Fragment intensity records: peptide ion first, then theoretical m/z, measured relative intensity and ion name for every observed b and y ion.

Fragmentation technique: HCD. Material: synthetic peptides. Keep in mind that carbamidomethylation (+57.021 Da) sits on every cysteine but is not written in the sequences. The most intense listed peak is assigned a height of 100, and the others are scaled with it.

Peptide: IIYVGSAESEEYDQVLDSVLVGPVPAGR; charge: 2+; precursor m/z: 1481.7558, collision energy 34
(175.119 7)[y1]  (227.175 20)[b2]  (232.140 6)[y2]  (390.239 13)[b3]  (400.230 37)[y4]
(596.352 15)[y6]  (653.373 100)[y7]  (752.441 23)[y8]  (865.525 22)[y9]  (1051.626 22)[y11]
(1166.653 8)[y12]  (1279.737 19)[y13]  (1378.805 6)[y14]  (1506.864 4)[y15]  (1621.891 7)[y16]
(1784.954 4)[y17]

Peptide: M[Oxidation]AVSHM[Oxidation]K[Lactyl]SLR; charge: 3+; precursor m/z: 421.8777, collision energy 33
(175.119 90)[y1]  (219.080 19)[b2]  (288.203 31)[y2]  (375.235 87)[y3]  (405.180 15)[b4]
(430.226 40)[y6++]  (473.742 57)[y7++]  (523.277 18)[y8++]  (575.351 100)[y4]  (722.387 55)[y5]
(859.445 8)[y6]

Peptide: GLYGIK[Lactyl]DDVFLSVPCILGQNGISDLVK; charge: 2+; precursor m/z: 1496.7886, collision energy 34
(147.113 19)[y1]  (171.113 22)[b2]  (246.181 16)[y2]  (334.176 31)[b3]  (359.265 15)[y3]
(391.198 92)[b4]  (474.292 16)[y4]  (504.282 36)[b5]  (561.324 52)[y5]  (674.408 16)[y6]
(704.398 31)[b6]  (731.430 53)[y7]  (819.425 19)[b7]  (845.473 54)[y8]  (973.531 15)[y9]
(1030.553 100)[y10]  (1033.520 22)[b9]  (1143.637 49)[y11]  (1180.589 14)[b10]  (1479.773 14)[b13]